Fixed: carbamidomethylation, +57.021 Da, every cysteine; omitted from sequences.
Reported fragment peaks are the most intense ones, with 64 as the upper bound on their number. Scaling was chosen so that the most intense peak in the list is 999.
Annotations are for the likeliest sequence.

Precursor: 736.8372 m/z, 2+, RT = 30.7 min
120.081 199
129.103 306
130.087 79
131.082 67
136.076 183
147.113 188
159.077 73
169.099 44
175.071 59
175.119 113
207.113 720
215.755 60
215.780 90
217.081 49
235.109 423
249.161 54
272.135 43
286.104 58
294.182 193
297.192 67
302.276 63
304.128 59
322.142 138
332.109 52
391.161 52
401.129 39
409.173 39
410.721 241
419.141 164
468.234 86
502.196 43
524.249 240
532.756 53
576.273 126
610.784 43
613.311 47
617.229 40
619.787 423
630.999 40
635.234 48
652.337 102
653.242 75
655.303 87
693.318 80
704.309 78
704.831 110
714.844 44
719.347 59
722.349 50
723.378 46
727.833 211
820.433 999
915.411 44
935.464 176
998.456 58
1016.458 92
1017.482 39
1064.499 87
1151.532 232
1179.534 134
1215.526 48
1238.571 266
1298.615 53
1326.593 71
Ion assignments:
524.249 → y4
652.337 → y5
723.378 → y6
820.433 → y7
410.721 → y7^2+
935.464 → y8
468.234 → y8^2+
1064.499 → y9
532.756 → y9^2+
1151.532 → y10
576.273 → y10^2+
1238.571 → y11
619.787 → y11^2+
693.318 → y12^2+
235.109 → b2
322.142 → b3
409.173 → b4
653.242 → b6
610.784 → y11-H2O^2+
304.128 → b3-H2O
391.161 → b4-H2O
635.234 → b6-H2O
207.113 → a2
727.833 → precursor-H2O^2+
169.099 → int. PA
175.071 → int. SS
217.081 → int. SE
297.192 → int. PAK
332.109 → int. SED
419.141 → int. SSED
120.081 → immonium F
136.076 → immonium Y
Top hit: SFSSEDPAKGREY (confidence 99%)
Monoisotopic mass: 1471.6579 Da | Cleavages seen: 9 of 12 | Species: Ectocarpus siliculosus | Neutral mass: 1471.660 Da | Residues the ladder does not order: G10-Y13

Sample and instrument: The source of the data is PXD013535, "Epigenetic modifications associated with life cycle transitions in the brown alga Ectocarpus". Source organism: Ectocarpus siliculosus. Sample details: strain: Ec32; material: histones from isolated nuclei; extract: acid-extracted histones, SDS-PAGE gel band, protease digest. Digested with trypsin. Acquired on Q Exactive HF-X with HCD.